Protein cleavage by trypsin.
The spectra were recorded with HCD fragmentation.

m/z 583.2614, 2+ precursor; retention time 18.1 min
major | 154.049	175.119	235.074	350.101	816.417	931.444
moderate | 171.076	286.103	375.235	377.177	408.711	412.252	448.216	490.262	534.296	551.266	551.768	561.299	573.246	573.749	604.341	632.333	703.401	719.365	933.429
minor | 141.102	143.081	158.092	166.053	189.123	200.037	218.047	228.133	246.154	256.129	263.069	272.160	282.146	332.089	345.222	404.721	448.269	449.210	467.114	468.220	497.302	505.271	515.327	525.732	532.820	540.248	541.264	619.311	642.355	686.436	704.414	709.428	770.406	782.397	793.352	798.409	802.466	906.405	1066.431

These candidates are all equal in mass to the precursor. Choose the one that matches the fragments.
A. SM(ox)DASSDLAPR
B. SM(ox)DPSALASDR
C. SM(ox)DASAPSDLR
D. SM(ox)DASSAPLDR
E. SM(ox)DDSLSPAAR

SM(ox)DPSALASDR, option B.

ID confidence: 0.99
Assigned peaks: 175.119 y1 | 377.177 y3 | 448.216 y4 | 561.299 y5 | 632.333 y6 | 719.365 y7 | 816.417 y8 | 408.711 y8(2+) | 931.444 y9 | 235.074 b2 | 350.101 b3 | 158.092 y1-NH3 | 798.409 y8-H2O | 171.076 b2-CH4SO | 286.103 b3-CH4SO | 332.089 b3-H2O | 256.129 internal PSA | 263.069 internal M(ox)D | 272.160 internal SAL